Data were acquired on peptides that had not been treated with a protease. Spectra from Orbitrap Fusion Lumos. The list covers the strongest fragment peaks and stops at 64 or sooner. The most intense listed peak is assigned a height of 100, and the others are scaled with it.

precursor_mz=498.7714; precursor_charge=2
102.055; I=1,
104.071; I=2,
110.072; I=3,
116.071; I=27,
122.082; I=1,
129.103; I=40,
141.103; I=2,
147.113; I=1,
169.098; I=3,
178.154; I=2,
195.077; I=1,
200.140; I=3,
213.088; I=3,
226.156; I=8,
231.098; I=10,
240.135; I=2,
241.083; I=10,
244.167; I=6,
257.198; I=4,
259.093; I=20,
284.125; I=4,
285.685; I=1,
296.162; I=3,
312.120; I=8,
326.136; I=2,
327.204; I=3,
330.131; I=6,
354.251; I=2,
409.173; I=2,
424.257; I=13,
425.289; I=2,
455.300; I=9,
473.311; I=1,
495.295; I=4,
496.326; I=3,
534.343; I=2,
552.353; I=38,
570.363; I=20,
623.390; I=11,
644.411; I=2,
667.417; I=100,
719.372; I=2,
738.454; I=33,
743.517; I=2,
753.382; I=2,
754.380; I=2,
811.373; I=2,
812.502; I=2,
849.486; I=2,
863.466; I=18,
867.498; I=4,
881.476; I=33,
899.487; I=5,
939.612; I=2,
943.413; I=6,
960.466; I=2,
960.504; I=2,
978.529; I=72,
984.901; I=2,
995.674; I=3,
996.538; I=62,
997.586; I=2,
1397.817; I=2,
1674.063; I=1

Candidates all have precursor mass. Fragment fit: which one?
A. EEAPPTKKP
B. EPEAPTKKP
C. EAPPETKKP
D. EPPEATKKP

A
b and y ion matches: 12 for A, 8 for B, 6 for C and 6 for D.

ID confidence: 99%
Identified fragments: 102.055 is a1; 116.071 is y1; 141.103 is AP-CO internal; 169.098 is AP internal; 226.156 is y2-H2O; 231.098 is a2; 241.083 is b2-H2O; 244.167 is y2; 257.198 is KK internal; 259.093 is b2; 285.685 is y5²⁺; 296.162 is PPT internal; 312.120 is b3-H2O; 327.204 is PTK internal; 330.131 is b3; 354.251 is y3-H2O; 409.173 is b4-H2O; 424.257 is PPTK internal; 455.300 is y4-H2O; 473.311 is y4; 552.353 is y5-H2O; 570.363 is y5; 667.417 is y6; 738.454 is y7; 753.382 is b7; 849.486 is y8-H2O; 863.466 is b8-H2O; 867.498 is y8; 881.476 is b8; 996.538 is p